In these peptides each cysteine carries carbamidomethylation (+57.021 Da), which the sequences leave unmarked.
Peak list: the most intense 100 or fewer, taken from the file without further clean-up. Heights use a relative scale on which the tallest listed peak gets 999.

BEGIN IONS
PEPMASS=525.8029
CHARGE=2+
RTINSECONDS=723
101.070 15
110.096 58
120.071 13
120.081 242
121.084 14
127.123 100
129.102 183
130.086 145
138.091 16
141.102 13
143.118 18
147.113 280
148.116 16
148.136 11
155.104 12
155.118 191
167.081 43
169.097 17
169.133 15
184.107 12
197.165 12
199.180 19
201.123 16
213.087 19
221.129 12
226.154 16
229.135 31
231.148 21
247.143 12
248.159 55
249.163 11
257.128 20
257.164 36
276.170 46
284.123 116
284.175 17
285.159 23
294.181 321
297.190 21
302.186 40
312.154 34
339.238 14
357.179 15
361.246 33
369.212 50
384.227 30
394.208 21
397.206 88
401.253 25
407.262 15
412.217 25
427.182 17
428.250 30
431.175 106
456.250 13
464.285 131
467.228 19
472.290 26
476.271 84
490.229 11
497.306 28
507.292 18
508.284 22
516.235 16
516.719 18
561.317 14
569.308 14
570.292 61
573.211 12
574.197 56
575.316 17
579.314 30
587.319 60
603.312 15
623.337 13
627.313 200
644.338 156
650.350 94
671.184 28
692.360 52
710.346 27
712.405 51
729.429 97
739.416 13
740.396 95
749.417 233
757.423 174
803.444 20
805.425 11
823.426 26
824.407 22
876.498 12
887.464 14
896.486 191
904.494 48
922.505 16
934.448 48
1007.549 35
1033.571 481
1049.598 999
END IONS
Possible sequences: {"AVPTFQLFK": "50%"}
Ions assigned: 101.070: immonium Q, 120.081: immonium F, 121.084: immonium F 13C, 129.102: y1-H2O, 130.086: y1-NH3, 143.118: a2, 147.113: y1, 148.116: y1 13C, 276.170: y2-H2O, 294.181: y2, 369.212: b4, 407.262: y3, 587.319: int. PTFQL, 627.313: b6-NH3, 644.338: b6, 729.429: a7, 739.416: b7-H2O, 740.396: b7-NH3, 757.423: b7, 876.498: a8, 887.464: b8-NH3, 904.494: b8

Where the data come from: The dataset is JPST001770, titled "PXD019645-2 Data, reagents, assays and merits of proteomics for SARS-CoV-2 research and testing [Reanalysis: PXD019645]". The protein sample was treated with trypsin for digestion. Instrument = Orbitrap Fusion Lumos.